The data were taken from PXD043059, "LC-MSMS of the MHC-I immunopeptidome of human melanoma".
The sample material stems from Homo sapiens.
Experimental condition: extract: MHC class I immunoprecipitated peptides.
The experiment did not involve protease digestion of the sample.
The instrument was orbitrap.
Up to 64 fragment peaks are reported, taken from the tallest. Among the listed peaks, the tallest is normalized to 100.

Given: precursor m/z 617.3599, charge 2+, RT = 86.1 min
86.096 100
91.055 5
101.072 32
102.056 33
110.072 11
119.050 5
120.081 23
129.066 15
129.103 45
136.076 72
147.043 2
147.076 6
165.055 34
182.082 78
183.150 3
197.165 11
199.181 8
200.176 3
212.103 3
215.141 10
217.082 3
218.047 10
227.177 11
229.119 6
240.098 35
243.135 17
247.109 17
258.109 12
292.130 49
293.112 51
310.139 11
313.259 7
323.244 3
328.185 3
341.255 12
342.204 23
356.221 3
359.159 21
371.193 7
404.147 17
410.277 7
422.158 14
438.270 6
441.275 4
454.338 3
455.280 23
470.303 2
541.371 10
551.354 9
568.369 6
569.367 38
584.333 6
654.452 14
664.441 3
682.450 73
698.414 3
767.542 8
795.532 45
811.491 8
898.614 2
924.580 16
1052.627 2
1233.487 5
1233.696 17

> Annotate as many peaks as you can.
imm L/I: 86.096
imm Q: 101.072
imm E: 102.056
imm Y: 136.076
y1: 182.082
IL-CO internal: 199.181
a2: 200.176
LE-CO internal: 215.141
IL internal: 227.177
LD internal: 229.119
EQ-H2O internal: 240.098
LE internal: 243.135
EQ internal: 258.109
y2-H2O: 292.130
y2-NH3: 293.112
y2: 310.139
a3: 313.259
b3-H2O: 323.244
VLD internal: 328.185
b3: 341.255
LDI internal: 342.204
LLE internal: 356.221
LEQ internal: 371.193
y3-NH3: 422.158
b4-H2O: 438.270
a5: 541.371
b5-H2O: 551.354
b5: 569.367
a6: 654.452
b6-H2O: 664.441
b6: 682.450
a7: 767.542
b7: 795.532
b8: 924.580
b9: 1052.627

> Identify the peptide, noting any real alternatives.
KVLDILLEQY (confidence 0.99)

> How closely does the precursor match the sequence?
The error is +2.9 ppm, given a calculated m/z of 617.3581.

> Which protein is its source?
Testis-expressed protein 10 (TEX10, Q9NXF1), residues 162 to 171.

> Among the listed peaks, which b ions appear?
b3, b5, b6, b7, b8 and b9.

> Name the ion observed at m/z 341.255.
m/z 341.255 = b3; the first 3 residues (KVL), charge 1+.